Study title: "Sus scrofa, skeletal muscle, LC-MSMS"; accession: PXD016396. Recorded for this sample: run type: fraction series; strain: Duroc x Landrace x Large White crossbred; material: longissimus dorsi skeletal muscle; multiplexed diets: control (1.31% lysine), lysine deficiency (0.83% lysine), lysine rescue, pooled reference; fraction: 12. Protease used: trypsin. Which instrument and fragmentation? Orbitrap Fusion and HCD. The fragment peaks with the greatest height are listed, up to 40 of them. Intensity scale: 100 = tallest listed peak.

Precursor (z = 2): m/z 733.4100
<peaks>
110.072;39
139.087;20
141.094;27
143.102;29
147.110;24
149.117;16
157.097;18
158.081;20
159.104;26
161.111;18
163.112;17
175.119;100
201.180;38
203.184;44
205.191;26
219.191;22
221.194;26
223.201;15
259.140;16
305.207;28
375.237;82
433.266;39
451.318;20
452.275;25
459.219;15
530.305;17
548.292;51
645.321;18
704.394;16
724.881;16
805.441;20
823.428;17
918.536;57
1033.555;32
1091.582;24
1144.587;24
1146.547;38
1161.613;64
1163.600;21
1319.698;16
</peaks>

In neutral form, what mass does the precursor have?
Multiplying (m/z − 1.00728) by 2 gives a neutral mass of 1464.805 Da.

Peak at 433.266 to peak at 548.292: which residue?
The peaks are 115.026 apart, matching aspartate (D) with residue mass 115.027.

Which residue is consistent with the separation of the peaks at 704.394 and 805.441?
The residue matching the gap of 101.047 is threonine (T), residue mass 101.048.

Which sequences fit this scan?
(itraq8)-QDLTTLDVTR
ID confidence: very strong

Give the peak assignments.
y1 at 175.119 | y2-NH3 at 259.140 | y3 at 375.237 | b1 at 433.266 | b2 at 548.292 | y6 at 704.394 | y7 at 805.441 | y8 at 918.536 | y9 at 1033.555 | b7 at 1091.582

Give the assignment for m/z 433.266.
The ion at m/z 433.266 is b1, corresponding to the first residue (Q), charge 1+.

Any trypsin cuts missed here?
It has none.